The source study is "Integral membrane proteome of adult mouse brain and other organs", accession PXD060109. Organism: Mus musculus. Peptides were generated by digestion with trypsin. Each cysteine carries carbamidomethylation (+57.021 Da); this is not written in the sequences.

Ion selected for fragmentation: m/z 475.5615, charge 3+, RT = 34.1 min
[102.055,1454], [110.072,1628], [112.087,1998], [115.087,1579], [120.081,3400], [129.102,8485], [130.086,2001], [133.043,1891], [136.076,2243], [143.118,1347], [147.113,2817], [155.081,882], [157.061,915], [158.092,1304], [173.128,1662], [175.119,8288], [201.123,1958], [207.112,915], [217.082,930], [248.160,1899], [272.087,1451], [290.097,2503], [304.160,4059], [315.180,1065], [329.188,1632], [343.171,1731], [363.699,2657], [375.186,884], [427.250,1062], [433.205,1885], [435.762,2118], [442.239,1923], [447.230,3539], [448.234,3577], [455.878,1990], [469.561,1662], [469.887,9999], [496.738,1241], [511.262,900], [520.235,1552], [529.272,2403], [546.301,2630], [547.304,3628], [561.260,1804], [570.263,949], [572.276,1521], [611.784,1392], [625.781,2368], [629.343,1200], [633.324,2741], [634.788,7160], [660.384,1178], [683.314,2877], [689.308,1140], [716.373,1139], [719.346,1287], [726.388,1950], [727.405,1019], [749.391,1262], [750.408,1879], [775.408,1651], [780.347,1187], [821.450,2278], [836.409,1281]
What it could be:
- RGEVSCFREER, 99%
Error: +0.0 ppm
Backbone bonds with an ion: 8 of 10
From protein: Myotonin-protein kinase (Dmpk, P54265)
Protein positions: 110-120
Organism: Mus musculus
Stretches of unproven order: G2-E3, F7-R8
Peak identities:
102.055	imm(E)
112.087	imm(R-NH3)
120.081	imm(F)
133.043	imm(C(cam))
158.092	y1-NH3
175.119	y1
304.160	y2
315.180	a3
343.171	b3
433.205	y3
442.239	b4
469.561	parent-H2O^3+
469.887	parent-NH3^3+
496.738	b8^2+
511.262	b5-H2O
529.272	b5
561.260	b9^2+
572.276	y4-NH3
625.781	b10^2+
634.788	y10^2+
689.308	b6
719.346	y5-NH3